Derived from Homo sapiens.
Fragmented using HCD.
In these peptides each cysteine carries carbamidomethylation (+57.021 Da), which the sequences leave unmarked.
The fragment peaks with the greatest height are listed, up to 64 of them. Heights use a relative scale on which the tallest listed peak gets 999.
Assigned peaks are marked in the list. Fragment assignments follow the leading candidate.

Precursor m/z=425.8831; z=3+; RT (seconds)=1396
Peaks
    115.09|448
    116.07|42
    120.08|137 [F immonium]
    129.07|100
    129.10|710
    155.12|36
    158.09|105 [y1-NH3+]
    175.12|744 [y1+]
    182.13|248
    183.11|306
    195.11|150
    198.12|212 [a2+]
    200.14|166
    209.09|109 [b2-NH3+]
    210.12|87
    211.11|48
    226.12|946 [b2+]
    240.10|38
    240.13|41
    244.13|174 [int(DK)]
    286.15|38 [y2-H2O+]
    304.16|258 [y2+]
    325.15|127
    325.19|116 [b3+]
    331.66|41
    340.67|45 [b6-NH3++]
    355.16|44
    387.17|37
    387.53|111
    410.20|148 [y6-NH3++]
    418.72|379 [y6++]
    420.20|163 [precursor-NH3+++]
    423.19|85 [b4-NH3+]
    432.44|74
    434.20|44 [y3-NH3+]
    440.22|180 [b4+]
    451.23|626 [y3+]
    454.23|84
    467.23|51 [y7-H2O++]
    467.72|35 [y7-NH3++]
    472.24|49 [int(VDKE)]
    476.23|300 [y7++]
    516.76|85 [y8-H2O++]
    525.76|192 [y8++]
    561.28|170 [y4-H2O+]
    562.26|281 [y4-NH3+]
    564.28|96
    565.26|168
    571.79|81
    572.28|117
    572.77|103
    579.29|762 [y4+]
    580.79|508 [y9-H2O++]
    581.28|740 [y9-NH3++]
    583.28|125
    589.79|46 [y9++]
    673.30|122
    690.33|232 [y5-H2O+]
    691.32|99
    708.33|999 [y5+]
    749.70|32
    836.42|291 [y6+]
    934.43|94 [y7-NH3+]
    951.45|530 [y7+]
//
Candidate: PQVDKEQFER
Assignment confidence: 0.99
Also possible: n/a
Formula: C55H86N16O19; Calculated monoisotopic mass: 1274.6255 Da; Precursor error: +1.5 ppm; Share of listed intensity explained: 72%; Backbone bonds with an ion: 9 of 9; Organism: Homo sapiens; Order not shown by the fragments: none